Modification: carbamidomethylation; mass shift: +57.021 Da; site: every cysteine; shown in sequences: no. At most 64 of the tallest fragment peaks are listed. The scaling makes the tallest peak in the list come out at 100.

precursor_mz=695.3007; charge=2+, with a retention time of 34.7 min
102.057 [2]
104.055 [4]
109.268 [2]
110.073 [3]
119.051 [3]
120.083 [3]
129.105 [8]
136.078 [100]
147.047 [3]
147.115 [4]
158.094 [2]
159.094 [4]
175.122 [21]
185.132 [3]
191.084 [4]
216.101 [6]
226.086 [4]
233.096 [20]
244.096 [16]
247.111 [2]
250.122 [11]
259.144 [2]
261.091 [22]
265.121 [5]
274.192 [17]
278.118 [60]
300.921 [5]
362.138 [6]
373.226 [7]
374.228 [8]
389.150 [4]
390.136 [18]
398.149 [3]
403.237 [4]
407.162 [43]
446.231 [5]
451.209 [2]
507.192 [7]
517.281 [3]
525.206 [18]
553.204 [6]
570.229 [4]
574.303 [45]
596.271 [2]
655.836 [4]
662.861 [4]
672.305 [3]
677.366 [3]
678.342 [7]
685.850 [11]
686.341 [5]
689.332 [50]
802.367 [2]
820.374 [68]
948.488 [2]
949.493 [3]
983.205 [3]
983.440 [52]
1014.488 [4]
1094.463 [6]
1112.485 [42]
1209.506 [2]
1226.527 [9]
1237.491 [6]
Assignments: 175.12 -> y1 +R; 274.19 -> y2 +V; 403.24 -> y3 +E; 517.28 -> y4 +N; 574.30 -> y5 +G; 689.33 -> y6 +D; 820.37 -> y7 +M; 983.44 -> y8 +Y; 1112.49 -> y9 +E; 1226.53 -> y10 +N; 278.12 -> b2 +YN; 407.16 -> b3 +E; 570.23 -> b4 +Y; 158.09 -> y1-NH3; 672.31 -> y6-NH3; 802.37 -> y7-H2O; 1209.51 -> y10-NH3; 261.09 -> b2-NH3; 389.15 -> b3-H2O; 390.14 -> b3-NH3; 553.20 -> b4-NH3; 250.12 -> a2; 216.10 -> internal NE-CO; 226.09 -> internal NE-H2O; 244.10 -> internal NE; 102.06 -> immonium E; 104.06 -> immonium M; 136.08 -> immonium Y
Best hit: YNEYMDGNEVR, probability 99%
Modified residues: none
Formula: C58H84N16O22S
Error: +14.5 ppm
Intensity explained: 77%
Bond coverage: 10 of 10
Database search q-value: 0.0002

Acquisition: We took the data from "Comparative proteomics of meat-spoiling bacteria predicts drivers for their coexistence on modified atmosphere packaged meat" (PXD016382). Proteolytic enzyme: trypsin. The instrument in this experiment was Q Exactive HF-X; ions were fragmented by HCD.